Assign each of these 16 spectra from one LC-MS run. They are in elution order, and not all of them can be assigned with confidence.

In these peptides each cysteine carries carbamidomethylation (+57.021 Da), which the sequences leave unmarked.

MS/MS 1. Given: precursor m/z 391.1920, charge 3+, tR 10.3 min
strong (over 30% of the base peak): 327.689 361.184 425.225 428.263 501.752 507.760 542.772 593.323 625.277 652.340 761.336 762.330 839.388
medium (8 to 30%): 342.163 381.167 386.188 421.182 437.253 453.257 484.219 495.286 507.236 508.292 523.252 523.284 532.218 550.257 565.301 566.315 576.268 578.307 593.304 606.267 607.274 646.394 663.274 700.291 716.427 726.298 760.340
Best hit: SAPRPGGGAMDR
Posterior probability: 90%
Calculated monoisotopic mass: 1170.5564 Da
Precursor error: -1.9 ppm
Share of listed intensity explained: 12%
From protein: Translation initiation factor IF-2 (infB, Q9AC25)
Observed mass: 1170.554 Da
Assigned peaks: 421.182 is y3 +MDR, 606.267 is y6 +GGA, 760.340 is y8 +PG, 542.772 is y11++ +APR, 566.315 is b6, 532.218 is y5-NH3

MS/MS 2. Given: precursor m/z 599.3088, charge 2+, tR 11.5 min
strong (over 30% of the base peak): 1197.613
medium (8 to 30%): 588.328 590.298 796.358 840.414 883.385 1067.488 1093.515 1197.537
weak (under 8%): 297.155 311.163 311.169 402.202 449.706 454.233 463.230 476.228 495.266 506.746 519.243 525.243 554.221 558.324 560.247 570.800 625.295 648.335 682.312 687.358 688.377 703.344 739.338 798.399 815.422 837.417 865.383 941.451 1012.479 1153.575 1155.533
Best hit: GKATHDAGVWR
Posterior probability: 99%
Calculated monoisotopic mass: 1196.6051 Da
Precursor error: -1.7 ppm
Share of listed intensity explained: 51%
From protein: Conserved hypothetical cytosolic protein (CCNA_01139, A0A0H3C6K4)
Observed mass: 1196.603 Da
Assigned peaks: 588.328 is y5, 703.344 is y6 +D, 840.414 is y7 +H, 941.451 is y8 +T, 1012.479 is y9 +A, 506.746 is y9++, 570.800 is y10++ +K, 495.266 is b5, 837.417 is b9, 590.298 is prec-H2O++, 1197.613 is prec
Probable second peptide in the scan: GGSISGGGYGSGGGK, 2+, precursor 599.28. Ions: 625.295 is y7, 682.312 is y8, 796.358 is y10, 883.385 is y11

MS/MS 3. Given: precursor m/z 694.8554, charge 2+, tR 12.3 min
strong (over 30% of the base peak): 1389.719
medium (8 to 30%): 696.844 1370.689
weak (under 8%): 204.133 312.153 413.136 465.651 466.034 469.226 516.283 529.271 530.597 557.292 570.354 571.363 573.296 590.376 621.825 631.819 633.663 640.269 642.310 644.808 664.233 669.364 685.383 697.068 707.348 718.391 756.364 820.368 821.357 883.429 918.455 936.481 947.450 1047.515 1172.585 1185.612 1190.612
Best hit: KAELKDMGPSGAGK
Posterior probability: 90%
Calculated monoisotopic mass: 1387.7129 Da
Precursor error: -12.0 ppm
Share of listed intensity explained: 13%
From protein: Large ribosomal subunit assembly factor BipA (bipA, A0A0H3C6J8)
Observed mass: 1387.696 Da
Assigned peaks: 204.133 is y2 +GK, 516.283 is y6, 573.296 is y7 +G, 947.450 is y10 +KDM, 570.354 is b5, 685.383 is b6 +D, 529.271 is b10++, 1185.612 is b12 +GA, 1172.585 is y12-NH3, 312.153 is b3-NH3

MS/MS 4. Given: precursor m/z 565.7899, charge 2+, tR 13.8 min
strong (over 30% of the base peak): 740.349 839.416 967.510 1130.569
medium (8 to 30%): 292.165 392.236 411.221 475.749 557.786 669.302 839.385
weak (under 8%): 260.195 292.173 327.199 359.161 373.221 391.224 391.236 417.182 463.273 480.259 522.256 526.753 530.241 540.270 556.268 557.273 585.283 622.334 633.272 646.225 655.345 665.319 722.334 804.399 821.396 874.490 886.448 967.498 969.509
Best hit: YKVAEETYK
Posterior probability: 99%
Calculated monoisotopic mass: 1129.5655 Da
Precursor error: -0.3 ppm
Share of listed intensity explained: 74%
From protein: Aminopeptidase N (CCNA_03680, A0A0H3CCT8)
Observed mass: 1129.565 Da
Assigned peaks: 411.221 is y3 +TYK, 540.270 is y4 +E, 669.302 is y5 +E, 740.349 is y6 +A, 839.416 is y7 +V, 967.510 is y8 +K, 292.165 is b2 +YK, 391.236 is b3 +V, 821.396 is b7, 522.256 is y4-H2O, 722.334 is y6-H2O, 475.749 is y8-NH3++, 373.221 is b3-H2O, 557.273 is prec-NH3++, 1130.569 is prec

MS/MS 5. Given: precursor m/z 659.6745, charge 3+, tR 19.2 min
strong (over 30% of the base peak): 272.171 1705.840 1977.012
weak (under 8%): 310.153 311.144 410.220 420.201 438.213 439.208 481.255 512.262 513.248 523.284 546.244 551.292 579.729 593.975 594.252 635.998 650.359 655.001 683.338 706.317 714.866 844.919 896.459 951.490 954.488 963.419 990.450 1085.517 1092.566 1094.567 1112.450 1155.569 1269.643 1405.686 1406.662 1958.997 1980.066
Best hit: AGATHLVCGRPITAANDPR
Posterior probability: 90%
Calculated monoisotopic mass: 1976.0010 Da
Precursor error: +0.3 ppm
Share of listed intensity explained: 74%
From protein: Orotidine 5'-phosphate decarboxylase (pyrF, B8GXJ5)
Observed mass: 1976.002 Da
Assigned peaks: 272.171 is y2 +PR, 954.488 is y9, 635.998 is y18+++, 438.213 is b5, 551.292 is b6 +L, 650.359 is b7 +V, 512.262 is b10++ +CGR, 1705.840 is b17, 420.201 is b5-H2O, 844.919 is b17-NH3++, 1977.012 is prec, 310.153 is internal ATH

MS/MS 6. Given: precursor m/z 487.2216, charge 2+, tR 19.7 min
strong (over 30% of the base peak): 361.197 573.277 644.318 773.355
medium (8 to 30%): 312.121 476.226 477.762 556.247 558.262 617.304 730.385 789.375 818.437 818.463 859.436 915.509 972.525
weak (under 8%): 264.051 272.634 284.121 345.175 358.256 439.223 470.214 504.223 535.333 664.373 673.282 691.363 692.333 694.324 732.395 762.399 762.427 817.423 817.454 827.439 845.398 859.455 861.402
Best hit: EAEAPDWR
Posterior probability: 99%
Calculated monoisotopic mass: 972.4301 Da
Precursor error: -1.5 ppm
Share of listed intensity explained: 54%
From protein: Tetratricopeptide repeat family protein (CCNA_01396, A0A0H3C996)
Observed mass: 972.429 Da
Assigned peaks: 361.197 is y2 +WR, 476.226 is y3 +D, 573.277 is y4 +P, 644.318 is y5 +A, 773.355 is y6 +E, 556.247 is y4-NH3, 312.121 is b3-H2O, 284.121 is internal APD

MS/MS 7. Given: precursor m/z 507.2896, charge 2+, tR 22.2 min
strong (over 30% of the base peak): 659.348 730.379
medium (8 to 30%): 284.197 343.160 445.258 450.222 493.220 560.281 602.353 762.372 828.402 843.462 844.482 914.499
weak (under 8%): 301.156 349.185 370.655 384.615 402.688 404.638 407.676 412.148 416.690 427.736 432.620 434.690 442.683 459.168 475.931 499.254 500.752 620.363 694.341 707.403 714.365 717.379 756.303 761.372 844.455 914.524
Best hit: VAIAVDQAAR
Posterior probability: 99%
Calculated monoisotopic mass: 1012.5665 Da
Precursor error: -1.9 ppm
Share of listed intensity explained: 53%
From protein: N-methylhydantoinase HyuB (CCNA_02454, A0A0H3C9T9)
Observed mass: 1012.565 Da
Assigned peaks: 445.258 is y4, 560.281 is y5 +D, 659.348 is y6 +V, 730.379 is y7 +A, 843.462 is y8 +I, 914.499 is y9 +A, 284.197 is b3 +VAI, 343.160 is internal VDQ

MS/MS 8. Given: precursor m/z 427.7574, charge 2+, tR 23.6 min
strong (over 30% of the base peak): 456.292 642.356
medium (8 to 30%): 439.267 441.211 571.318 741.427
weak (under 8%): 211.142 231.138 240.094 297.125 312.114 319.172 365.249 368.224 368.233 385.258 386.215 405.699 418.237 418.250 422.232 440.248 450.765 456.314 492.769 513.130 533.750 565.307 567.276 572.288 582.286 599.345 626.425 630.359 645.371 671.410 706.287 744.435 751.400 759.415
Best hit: LVADAPLR
Posterior probability: 99%
Calculated monoisotopic mass: 853.5022 Da
Precursor error: -2.2 ppm
Share of listed intensity explained: 68%
From protein: GT1 family glyscosyl transferase (CCNA_01055, A0A0H3C5D1)
Observed mass: 853.500 Da
Assigned peaks: 385.258 is y3 +PLR, 456.292 is y4 +A, 571.318 is y5 +D, 642.356 is y6 +A, 741.427 is y7 +V, 368.233 is y3-NH3, 439.267 is y4-NH3, 211.142 is internal PL

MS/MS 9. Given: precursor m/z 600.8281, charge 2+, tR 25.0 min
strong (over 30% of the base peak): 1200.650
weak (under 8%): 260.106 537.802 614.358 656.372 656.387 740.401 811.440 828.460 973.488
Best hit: AGMLATPLRDR
Posterior probability: 90%
Calculated monoisotopic mass: 1199.6445 Da
Precursor error: -2.4 ppm
Share of listed intensity explained: 96%
From protein: Holliday junction branch migration complex subunit RuvB (ruvB, B8H454)
Observed mass: 1199.642 Da
Assigned peaks: 656.387 is y5, 828.460 is y7 +AT, 260.106 is b3 +AGM, 740.401 is y6-NH3, 811.440 is y7-NH3, 1200.650 is prec

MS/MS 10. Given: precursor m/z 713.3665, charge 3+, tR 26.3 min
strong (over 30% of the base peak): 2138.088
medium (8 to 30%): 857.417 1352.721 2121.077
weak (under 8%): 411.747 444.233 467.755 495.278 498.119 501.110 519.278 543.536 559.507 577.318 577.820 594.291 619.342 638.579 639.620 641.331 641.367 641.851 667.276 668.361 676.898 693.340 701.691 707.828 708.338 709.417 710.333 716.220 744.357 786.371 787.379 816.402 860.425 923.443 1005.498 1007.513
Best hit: KLTRPEPETTQAYDLGYR
Posterior probability: 90%
Calculated monoisotopic mass: 2137.0804 Da
Precursor error: -1.3 ppm
Share of listed intensity explained: 56%
From protein: TonB-dependent receptor (CCNA_00210, A0A0H3C4Q2)
Observed mass: 2137.078 Da
Assigned peaks: 786.371 is y6, 857.417 is y7 +A, 594.291 is y10++ +TTQ, 1005.498 is y17++, 411.747 is b7++, 577.318 is b10++ +ETT, 1352.721 is b12 +QA, 467.755 is b8-NH3++, 668.361 is b12-NH3++, 2138.088 is prec

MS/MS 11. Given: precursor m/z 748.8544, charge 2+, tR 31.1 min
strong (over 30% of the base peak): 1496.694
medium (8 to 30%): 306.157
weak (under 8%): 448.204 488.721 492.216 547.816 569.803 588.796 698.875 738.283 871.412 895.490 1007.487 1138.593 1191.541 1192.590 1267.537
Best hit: LVQFDRDMADMR
Posterior probability: 90%
Calculated monoisotopic mass: 1495.6912 Da
Precursor error: +2.1 ppm
Share of listed intensity explained: 84%
From protein: Poly(3-hydroxyalkanoate) depolymerase (CCNA_00250, A0A0H3C4T8)
Observed mass: 1495.694 Da
Assigned peaks: 306.157 is y2 +MR, 492.216 is y4 +AD, 738.283 is y6 +DM, 1191.541 is b10, 1267.537 is y10-NH3, 1496.694 is prec

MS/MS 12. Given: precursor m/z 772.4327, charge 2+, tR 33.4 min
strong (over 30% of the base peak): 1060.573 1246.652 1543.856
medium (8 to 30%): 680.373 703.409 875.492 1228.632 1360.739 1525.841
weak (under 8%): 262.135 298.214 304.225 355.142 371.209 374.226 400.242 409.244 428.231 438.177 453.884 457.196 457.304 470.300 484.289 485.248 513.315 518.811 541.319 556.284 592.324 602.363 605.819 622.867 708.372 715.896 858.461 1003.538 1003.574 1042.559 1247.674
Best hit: LAIWGQTATGELKR
Posterior probability: 99%
Calculated monoisotopic mass: 1542.8518 Da
Precursor error: -0.6 ppm
Share of listed intensity explained: 80%
From protein: TonB-dependent receptor (CCNA_01859, A0A0H3C8C8)
Observed mass: 1542.851 Da
Assigned peaks: 602.363 is y5, 703.409 is y6 +T, 875.492 is y8 +TA, 1003.538 is y9 +Q, 1060.573 is y10 +G, 1246.652 is y11 +W, 680.373 is y12++ +I, 715.896 is y13++ +A, 298.214 is b3 +LAI, 484.289 is b4 +W, 541.319 is b5 +G, 858.461 is y8-NH3, 1042.559 is y10-H2O, 1228.632 is y11-H2O, 513.315 is a5, 1543.856 is prec, 371.209 is internal AIW, 428.231 is internal AIWG, 485.248 is internal IWGQ

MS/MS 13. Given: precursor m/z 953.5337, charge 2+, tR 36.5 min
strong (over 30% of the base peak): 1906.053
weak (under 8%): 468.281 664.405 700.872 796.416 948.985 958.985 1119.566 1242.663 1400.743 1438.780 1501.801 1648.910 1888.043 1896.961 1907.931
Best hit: EKPLPVPESIASPALTEK
Posterior probability: 60%
Other contenders: something else, 40%
Observed mass: 1905.053 Da
Assigned peaks: 1242.663 is y12, 1438.780 is y14 +PV, 1648.910 is y16 +PL, 468.281 is b4, 664.405 is b6 +PV, 1906.053 is prec

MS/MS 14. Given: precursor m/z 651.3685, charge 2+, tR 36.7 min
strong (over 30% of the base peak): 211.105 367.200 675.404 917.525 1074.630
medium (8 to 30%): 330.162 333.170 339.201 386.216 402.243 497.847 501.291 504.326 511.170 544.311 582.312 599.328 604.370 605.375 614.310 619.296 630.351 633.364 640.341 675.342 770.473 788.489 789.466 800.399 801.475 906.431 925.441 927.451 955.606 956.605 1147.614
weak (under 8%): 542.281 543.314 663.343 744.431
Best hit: EVGVEIATGVTVK
Posterior probability: 90%
Calculated monoisotopic mass: 1300.7238 Da
Precursor error: -1.1 ppm
Share of listed intensity explained: 38%
From protein: Sec translocon accessory complex subunit YajC (CCNA_02071, A0A0H3CB17)
Observed mass: 1300.722 Da
Assigned peaks: 604.370 is y6, 675.404 is y7 +A, 788.489 is y8 +I, 917.525 is y9 +E, 770.473 is y8-H2O, 211.105 is b2-H2O, 367.200 is b4-H2O

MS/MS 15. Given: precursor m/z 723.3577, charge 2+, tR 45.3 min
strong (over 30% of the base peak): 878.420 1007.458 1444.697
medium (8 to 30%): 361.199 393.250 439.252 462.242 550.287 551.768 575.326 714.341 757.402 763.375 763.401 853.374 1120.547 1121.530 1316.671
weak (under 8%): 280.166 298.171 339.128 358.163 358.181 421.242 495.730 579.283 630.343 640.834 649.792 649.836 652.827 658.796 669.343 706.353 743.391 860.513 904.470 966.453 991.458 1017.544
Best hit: EPVLEDGMLTWR
Posterior probability: 99%
Calculated monoisotopic mass: 1444.7021 Da
Precursor error: -0.8 ppm
Share of listed intensity explained: 55%
From protein: Phosphogluconate dehydratase (edd, A0A0H3CB86)
Observed mass: 1444.701 Da
Assigned peaks: 361.199 is y2 +WR, 462.242 is y3 +T, 575.326 is y4 +L, 763.401 is y6 +GM, 878.420 is y7 +D, 1007.458 is y8 +E, 1120.547 is y9 +L, 1316.671 is y11 +PV, 439.252 is b4, 495.730 is y8-NH3++, 551.768 is y9-H2O++, 649.836 is y11-H2O++, 421.242 is b4-H2O, 550.287 is b5-H2O, 853.374 is b8-H2O, 966.453 is b9-H2O, 298.171 is a3, 714.341 is prec-H2O++, 358.163 is internal LED

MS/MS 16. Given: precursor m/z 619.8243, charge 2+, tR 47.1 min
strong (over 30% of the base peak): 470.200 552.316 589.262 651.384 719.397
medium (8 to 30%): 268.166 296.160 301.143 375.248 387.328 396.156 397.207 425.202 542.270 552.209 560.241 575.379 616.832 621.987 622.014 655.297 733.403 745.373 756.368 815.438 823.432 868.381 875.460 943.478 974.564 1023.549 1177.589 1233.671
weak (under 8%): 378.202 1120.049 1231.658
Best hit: [Gln->pyro-Glu]-QALEYVYLTR
Posterior probability: 90%
Calculated monoisotopic mass: 1237.6343 Da
Precursor error: -0.2 ppm
Share of listed intensity explained: 35%
From protein: Serine protease, peptidase family S9A (CCNA_03802, A0A0H3CD87)
Observed mass: 1237.634 Da
Assigned peaks: 552.316 is y4, 651.384 is y5 +V, 943.478 is y7 +EY, 296.160 is b3 +[Gln->pyro-Glu]-QAL, 425.202 is b4 +E, 268.166 is a3, 397.207 is a4, 378.202 is internal YLT

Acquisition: The sample was sourced from Caulobacter vibrioides NA1000. The sample: strain: NA1000; medium: PYE. Digestion enzyme: trypsin. The mass spectrometer was timsTOF Pro.